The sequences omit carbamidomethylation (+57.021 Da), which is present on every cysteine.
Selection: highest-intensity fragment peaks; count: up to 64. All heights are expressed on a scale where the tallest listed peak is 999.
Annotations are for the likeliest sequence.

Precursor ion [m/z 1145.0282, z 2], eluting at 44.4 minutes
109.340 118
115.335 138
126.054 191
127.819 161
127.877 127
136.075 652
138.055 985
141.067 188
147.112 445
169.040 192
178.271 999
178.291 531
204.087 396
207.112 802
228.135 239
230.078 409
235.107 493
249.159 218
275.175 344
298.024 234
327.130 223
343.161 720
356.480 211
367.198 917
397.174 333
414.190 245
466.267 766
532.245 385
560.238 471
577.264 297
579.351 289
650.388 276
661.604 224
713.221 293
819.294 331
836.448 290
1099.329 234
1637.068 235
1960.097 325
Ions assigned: 147.112 y1 +K, 367.198 y3 +GY, 466.267 y4 +V, 579.351 y5 +I, 650.388 y6 +A, 836.448 y8 +DA, 235.107 b2 +AY, 577.264 b5 +IDN, 560.238 b5-NH3, 207.112 a2, 343.161 int IDN, 136.075 Imm-Y
First choice: AYIDNLMADGTCQDAAIVGYK (90%)
Mods: only the fixed ones
Formula: C98H153N25O34S2
Error: -1.5 ppm
Explained intensity: 43%
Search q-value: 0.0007
Taxon: Homo sapiens
Neutral mass: 2288.042 Da
Cleavage: one end was not made by the enzyme
Order not fixed by the main ion series: A1-Y2, I3-N5, L6-Q13, D14-A15, G19-Y20

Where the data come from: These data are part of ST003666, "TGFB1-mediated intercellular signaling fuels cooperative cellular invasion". Sample source (organism): Homo sapiens. Protease for the digest: trypsin. MS2 spectra: HCD, acquired on Thermo Orbitrap Fusion Lumos Tribrid.